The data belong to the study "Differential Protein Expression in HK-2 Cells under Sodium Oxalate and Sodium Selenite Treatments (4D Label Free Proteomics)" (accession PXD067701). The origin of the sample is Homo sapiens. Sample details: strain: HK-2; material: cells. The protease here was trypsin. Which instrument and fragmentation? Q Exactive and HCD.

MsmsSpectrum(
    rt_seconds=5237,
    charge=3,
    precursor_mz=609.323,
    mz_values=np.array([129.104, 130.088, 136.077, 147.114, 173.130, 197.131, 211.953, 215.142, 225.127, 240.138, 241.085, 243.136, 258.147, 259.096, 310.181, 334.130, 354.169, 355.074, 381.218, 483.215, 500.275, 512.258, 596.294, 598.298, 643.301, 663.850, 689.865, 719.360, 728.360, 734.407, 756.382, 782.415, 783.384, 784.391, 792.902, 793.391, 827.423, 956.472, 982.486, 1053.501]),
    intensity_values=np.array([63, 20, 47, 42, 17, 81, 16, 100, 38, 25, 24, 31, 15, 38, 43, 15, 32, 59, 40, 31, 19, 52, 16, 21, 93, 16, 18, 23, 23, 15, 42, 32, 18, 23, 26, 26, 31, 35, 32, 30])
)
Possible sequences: unassigned
Measured neutral mass: 1824.947 Da